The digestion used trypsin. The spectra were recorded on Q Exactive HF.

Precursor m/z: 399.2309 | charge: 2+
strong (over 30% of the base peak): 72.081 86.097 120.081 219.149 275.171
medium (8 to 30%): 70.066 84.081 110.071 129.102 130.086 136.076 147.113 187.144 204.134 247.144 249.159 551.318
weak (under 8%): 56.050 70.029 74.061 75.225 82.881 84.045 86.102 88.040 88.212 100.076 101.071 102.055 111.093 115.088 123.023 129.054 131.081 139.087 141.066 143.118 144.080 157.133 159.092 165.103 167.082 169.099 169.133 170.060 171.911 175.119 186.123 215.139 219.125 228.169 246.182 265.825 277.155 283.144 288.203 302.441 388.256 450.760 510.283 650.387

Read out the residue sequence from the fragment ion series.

The uncharged mass of the precursor at m/z 399.2309 (2+) is 796.447 Da.

y ions: C-terminus first, starting mass water plus a proton (19.018):
y1 147.113: +128.095 = K
y2 204.134: +57.021 = G
y3 275.171: +71.037 = A
y4 388.256: +113.085 = L/I
y5 551.318: +163.062 = Y
y6 650.387: +99.069 = V
The whole peptide (MH+) lies 147.07 above the last y ion, matching F

For the matched peptide, FVYIAGK, the calculated mass is 796.448 Da. The mass differences alone cannot distinguish L from I.

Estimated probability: 0.99
Fragment assignments: 147.113 (y1 +K), 204.134 (y2 +G), 275.171 (y3 +A), 388.256 (y4 +I), 551.318 (y5 +Y), 650.387 (y6 +V), 247.144 (b2 +FV), 129.102 (y1-H2O), 130.086 (y1-NH3), 186.123 (y2-H2O), 219.149 (a2), 249.159 (int(YI-CO)), 277.155 (int(YI)), 72.081 (imm(V)), 84.081 (imm(K-NH3)), 86.097 (imm(L/I)), 120.081 (imm(F)), 136.076 (imm(Y))